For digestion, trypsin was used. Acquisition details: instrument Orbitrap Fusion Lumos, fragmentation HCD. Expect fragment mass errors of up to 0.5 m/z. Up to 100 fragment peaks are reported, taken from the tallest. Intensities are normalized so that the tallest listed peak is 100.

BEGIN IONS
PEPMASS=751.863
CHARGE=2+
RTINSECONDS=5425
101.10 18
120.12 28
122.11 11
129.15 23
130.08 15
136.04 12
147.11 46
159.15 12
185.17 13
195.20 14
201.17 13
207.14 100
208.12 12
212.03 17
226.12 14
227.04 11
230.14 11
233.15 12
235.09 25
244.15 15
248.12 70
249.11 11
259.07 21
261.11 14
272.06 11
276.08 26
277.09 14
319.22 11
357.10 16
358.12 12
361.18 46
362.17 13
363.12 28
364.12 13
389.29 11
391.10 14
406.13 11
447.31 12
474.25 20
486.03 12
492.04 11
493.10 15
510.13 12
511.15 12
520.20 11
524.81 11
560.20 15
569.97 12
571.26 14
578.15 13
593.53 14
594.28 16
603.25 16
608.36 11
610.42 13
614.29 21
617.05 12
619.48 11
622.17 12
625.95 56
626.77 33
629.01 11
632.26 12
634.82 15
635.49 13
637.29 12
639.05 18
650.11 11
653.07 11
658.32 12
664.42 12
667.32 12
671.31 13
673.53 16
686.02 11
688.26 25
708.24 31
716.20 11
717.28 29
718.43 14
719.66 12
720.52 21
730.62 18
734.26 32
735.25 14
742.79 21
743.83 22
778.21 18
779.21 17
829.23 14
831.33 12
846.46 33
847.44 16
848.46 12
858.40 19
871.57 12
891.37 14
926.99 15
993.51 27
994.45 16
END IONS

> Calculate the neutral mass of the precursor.
1501.711 Da, where the mass equals 2 times (m/z − 1.00728).

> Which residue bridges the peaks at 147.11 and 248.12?
It works out to 101.01, which fits threonine (T) (residue mass 101.05).

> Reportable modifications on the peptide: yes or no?
Yes, record oxidation on M4.

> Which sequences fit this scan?
SFQM(ox)FENEIITK
ID confidence: 0.99

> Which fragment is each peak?
imm(F)	120.12
y1	147.11
a2	207.14
y2-H2O	230.14
b2	235.09
y2	248.12
y3	361.18
y3 isotope	362.17
b3	363.12
y4	474.25
b4-NH3	493.10
b4	510.13
y5	603.25
y10-H2O++	625.95
y11++	708.24
y6	717.28
y6 isotope	718.43
precursor-H2O++	742.79
y7	846.46
y7 isotope	847.44
y8	993.51
y8 isotope	994.45

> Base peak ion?
Peak at m/z 207.14, assigned a2: the first 2 residues (SF), charge 1+, minus CO.

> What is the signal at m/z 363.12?
The annotation at m/z 363.12 is b3, which stands for the first 3 residues (SFQ), charge 1+.